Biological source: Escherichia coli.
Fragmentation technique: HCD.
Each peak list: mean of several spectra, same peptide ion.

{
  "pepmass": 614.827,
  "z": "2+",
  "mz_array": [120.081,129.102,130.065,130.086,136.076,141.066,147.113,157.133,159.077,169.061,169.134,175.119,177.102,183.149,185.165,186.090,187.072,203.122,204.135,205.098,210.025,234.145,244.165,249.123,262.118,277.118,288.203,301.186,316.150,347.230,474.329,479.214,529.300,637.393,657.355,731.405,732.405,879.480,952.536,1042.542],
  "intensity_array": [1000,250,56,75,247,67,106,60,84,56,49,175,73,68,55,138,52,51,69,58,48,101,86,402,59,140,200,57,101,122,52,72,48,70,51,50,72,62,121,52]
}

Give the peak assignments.
ion	m/z
imm(F)	120.081
a2	249.123
y1-H2O	129.102
imm(Y)	136.076
b2	277.118
y3	347.230
y8	952.536
y1	147.113
int. SEV	316.150
y2	234.145
y1-NH3	130.086
int. SEVY	479.214
y5	637.393
y4	474.329

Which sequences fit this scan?
FESEVYI[+14.0157]LSK
Estimated confidence: 99%
Alternative assignments: none found

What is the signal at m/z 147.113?
The ion y1 gives the peak at m/z 147.113; it corresponds to the last residue (K), charge 1+.

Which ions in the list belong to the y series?
y1, y2, y3, y4, y5 and y8.

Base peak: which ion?
m/z 120.081: imm(F), the immonium ion of phenylalanine.